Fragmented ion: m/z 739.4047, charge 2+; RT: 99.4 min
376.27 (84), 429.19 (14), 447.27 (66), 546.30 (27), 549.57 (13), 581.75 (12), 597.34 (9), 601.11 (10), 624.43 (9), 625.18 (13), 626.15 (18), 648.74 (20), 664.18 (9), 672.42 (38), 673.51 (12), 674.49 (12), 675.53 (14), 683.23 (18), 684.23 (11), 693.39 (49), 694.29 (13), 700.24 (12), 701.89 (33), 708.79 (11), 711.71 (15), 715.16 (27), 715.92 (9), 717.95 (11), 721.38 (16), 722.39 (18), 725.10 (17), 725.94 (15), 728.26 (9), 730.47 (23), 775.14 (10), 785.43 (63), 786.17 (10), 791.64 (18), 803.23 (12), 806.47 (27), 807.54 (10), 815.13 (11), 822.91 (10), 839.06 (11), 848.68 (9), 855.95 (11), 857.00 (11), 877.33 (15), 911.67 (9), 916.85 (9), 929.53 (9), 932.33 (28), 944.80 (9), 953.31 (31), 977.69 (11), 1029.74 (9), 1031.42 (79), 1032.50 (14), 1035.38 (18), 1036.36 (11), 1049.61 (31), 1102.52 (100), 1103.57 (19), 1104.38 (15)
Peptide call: (+42.01)-AAMLGDAIM(+15.99)VAK(+229.16) (prob. 99%)
PTMs: acetylation on the N-terminus, oxidation on M9 and a TMT 6/10/11-plex tag on K12
Calculated monoisotopic mass: 1476.7883 Da
Bonds covered: 6 of 11
From protein: Atypical kinase COQ8A, mitochondrial (Coq8a, Q60936)
Position in protein: 2-13
Organism: Mus musculus
Order not shown by the fragments: A1-L4, G5-A7
Marked peaks:
376.27  y1
447.27  y2
546.30  y3
693.39  y4
806.47  y5
1049.61  y8
429.19  b4
672.42  b7
785.43  b8
932.33  b9
1031.42  b10
1102.52  b11
730.47  parent-H2O²⁺
673.51  b7 isotope
694.29  y4 isotope
807.54  y5 isotope
1103.57  b11 isotope

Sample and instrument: This one is from Mus musculus. For digestion, trypsin was used. Spectra were recorded on LTQ Orbitrap Velos using CID fragmentation. Low-resolution MS/MS; allow 0.5 m/z on fragment masses.